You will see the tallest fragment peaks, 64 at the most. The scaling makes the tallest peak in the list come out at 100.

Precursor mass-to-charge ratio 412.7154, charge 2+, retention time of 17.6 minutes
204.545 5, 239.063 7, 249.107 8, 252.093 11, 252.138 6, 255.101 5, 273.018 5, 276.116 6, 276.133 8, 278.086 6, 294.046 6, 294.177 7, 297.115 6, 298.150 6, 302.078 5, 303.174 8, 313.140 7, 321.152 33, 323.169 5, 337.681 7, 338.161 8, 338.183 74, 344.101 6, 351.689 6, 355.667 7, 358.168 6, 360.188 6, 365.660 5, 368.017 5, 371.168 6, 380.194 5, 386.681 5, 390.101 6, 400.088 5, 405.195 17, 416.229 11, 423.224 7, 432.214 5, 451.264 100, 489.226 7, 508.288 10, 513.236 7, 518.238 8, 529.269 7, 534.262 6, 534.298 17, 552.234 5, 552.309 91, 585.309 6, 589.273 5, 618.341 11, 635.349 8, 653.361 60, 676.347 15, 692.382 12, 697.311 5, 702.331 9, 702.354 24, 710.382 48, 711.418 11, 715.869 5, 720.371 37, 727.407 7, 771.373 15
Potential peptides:
  NGTTLYR (confident, 99%)
Elemental formula: C35H57N11O12
Matched intensity: 50%
Bonds covered: 5 of 6
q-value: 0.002
Source protein: Cell division protein FtsN (ftsN, B8GX61)
Protein positions: 231-237
Species: Caulobacter vibrioides
Measured neutral mass: 823.416 Da
Fragment assignments:
| m/z | ion |
|---|---|
| 321.15 | y(2)-NH3+ |
| 338.18 | y(2)+ |
| 451.26 | y(3)+ |
| 534.30 | y(4)-H2O+ |
| 552.31 | y(4)+ |
| 635.35 | y(5)-H2O+ |
| 653.36 | y(5)+ |
| 692.38 | y(6)-H2O+ |
| 710.38 | y(6)+ |

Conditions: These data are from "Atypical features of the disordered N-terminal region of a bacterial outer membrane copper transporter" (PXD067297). This sample is of Caulobacter vibrioides NA1000 origin. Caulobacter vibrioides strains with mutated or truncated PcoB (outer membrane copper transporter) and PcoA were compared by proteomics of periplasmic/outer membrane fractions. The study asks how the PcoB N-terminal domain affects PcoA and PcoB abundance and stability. The sample: strain: NA1000; medium: PYE. The protease here was trypsin. What were the spectra measured on? timsTOF Pro.